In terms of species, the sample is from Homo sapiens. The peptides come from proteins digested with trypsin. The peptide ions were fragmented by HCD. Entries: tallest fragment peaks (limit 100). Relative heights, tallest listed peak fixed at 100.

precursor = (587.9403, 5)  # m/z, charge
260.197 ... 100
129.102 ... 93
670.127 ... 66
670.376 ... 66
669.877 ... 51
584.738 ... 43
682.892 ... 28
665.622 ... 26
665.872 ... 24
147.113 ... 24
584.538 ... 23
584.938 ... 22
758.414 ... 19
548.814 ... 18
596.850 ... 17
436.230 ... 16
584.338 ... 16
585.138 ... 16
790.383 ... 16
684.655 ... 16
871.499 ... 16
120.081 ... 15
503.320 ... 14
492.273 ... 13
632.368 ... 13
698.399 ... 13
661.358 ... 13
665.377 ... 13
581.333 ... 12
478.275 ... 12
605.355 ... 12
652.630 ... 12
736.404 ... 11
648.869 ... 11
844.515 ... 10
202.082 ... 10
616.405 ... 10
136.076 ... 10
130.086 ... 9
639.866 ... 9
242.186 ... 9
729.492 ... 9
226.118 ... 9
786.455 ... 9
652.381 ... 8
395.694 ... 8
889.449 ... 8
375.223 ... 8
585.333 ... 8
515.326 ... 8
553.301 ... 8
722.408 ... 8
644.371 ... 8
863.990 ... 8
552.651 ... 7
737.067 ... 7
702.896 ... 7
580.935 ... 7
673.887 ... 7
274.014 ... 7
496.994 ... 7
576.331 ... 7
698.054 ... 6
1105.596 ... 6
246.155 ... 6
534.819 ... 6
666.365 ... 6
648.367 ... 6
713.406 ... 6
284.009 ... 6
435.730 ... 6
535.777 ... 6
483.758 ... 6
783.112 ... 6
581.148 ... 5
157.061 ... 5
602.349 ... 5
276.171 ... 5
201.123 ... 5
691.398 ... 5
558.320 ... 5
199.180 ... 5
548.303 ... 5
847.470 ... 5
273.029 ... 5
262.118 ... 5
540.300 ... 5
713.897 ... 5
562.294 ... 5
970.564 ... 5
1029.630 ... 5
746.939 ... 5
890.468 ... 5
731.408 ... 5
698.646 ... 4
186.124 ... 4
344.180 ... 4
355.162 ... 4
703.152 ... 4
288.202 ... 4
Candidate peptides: {"SNKQRQQILLSFKTAYGKDLIKDLK": "99%"}
Bond coverage: 18 of 24
Protein: Annexin A11 (ANXA11, P50995)
Observed mass: 2934.665 Da
Order not fixed by the main ion series: S1-N2, K3-Q7, G17-K18
Ions assigned: 120.08 [imm F]; 129.10 [y(1)-H2O+]; 130.09 [y(1)-NH3+]; 136.08 [imm Y]; 147.11 [y(1)+]; 202.08 [b(2)+]; 242.19 [y(2)-H2O+]; 260.20 [y(2)+]; 375.22 [y(3)+]; 435.73 [b(7)++]; 483.76 [b(8)-NH3++]; 492.27 [b(8)++]; 503.32 [y(4)+]; 540.30 [b(9)-NH3++]; 548.81 [b(9)++]; 558.32 [b(14)+++]; 576.33 [y(15)+++]; 584.34 [prec-H2O^5]; 584.54 [prec-NH3^5]; 584.74 [prec-NH3^5 iso1]; 584.94 [prec-NH3^5 iso2]; 585.14 [prec-NH3^5 iso3]; 596.85 [y(10)++]; 605.36 [b(10)++]; 616.41 [y(5)+]; 632.37 [y(11)++]; 639.87 [b(11)-H2O++]; 648.87 [b(11)++]; 673.89 [y(12)-H2O++]; 682.89 [y(12)++]; 698.05 [b(18)+++]; 713.41 [b(12)-H2O++]; 713.90 [b(12)-NH3++]; 722.41 [b(12)++]; 729.49 [y(6)+]; 736.40 [b(19)+++]; 746.94 [y(13)++]; 786.46 [b(13)++]; 844.52 [y(7)+]; 863.99 [y(15)++]; 1029.63 [y(9)+]